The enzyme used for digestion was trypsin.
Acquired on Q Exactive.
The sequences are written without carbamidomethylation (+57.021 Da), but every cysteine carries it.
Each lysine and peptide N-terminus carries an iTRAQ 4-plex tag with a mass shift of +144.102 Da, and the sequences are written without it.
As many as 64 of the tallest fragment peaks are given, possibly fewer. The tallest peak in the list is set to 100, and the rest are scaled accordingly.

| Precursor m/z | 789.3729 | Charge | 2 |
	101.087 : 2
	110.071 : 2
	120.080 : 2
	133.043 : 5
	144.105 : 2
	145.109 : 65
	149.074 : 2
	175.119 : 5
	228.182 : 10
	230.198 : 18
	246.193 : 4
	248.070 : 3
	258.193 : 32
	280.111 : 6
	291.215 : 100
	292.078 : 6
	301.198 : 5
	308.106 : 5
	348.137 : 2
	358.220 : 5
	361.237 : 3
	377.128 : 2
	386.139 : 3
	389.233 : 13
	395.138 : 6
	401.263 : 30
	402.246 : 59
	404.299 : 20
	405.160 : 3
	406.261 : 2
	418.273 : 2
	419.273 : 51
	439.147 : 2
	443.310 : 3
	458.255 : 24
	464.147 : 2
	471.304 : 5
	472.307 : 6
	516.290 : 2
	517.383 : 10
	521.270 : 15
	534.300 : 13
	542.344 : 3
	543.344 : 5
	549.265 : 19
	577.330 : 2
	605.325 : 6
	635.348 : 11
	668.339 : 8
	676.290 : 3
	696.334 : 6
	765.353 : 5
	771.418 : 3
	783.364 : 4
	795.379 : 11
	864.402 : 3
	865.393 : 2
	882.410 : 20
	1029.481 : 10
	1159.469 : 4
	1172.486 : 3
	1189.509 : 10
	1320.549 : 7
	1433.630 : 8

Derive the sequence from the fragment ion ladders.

Precursor m/z 789.3729, charge 2+, neutral mass 1576.731 Da.

y series read C-terminus first; origin at water plus a proton (19.018):
y1 291.215: +272.197 = K(+144.10)
y2 419.273: +128.058 = Q
y3 534.300: +115.027 = D
y4 635.348: +101.048 = T
y5 795.379: +160.031 = C(+57.02)
y6 882.410: +87.031 = S
y7 1029.481: +147.071 = F
y8 1189.509: +160.028 = C(+57.02)
y9 1320.549: +131.040 = M
Whole peptide (MH+) minus the last y ion: 257.19 = L/I with the terminal +144.10

The b series goes from the N-terminus, and its starting value is a proton (1.007):
b1 258.193: +257.186 = L/I with the terminal +144.10
b2 389.233: +131.040 = M
b3 549.265: +160.032 = C(+57.02)
b4 696.334: +147.069 = F
b5 783.364: +87.030 = S
b 1159.469: +376.105 = residues not identified by this step
Remainder from the last b ion to MH+ minus water: 400.26 = a gap that could be K(+144.10) + Q

The matched sequence, LMCFSCTDQK, has a theoretical mass of 1576.729 Da. Caveat: nothing in these steps tells L from I.

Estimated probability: 0.99
Assigned peaks: imm(F) (120.08) | imm(C(cam)) (133.04) | cleaved tag (145.11) | a1 (230.20) | SC internal (248.07) | b1 (258.19) | CF-CO internal (280.11) | y1 (291.22) | MC internal (292.08) | CF internal (308.11) | a2 (361.24) | CFS-H2O internal (377.13) | b2 (389.23) | CFS internal (395.14) | y2-H2O (401.26) | y2-NH3 (402.25) | y2 (419.27) | MCF internal (439.15) | SCTD internal (464.15) | y3-H2O (516.29) | a3 (521.27) | y3 (534.30) | b3 (549.27) | y4 (635.35) | a4 (668.34) | b4 (696.33) | b5-H2O (765.35) | b5 (783.36) | y5 (795.38) | y6-H2O (864.40) | y6 (882.41) | y7 (1029.48) | b8 (1159.47) | y8-NH3 (1172.49) | y8 (1189.51) | y9 (1320.55)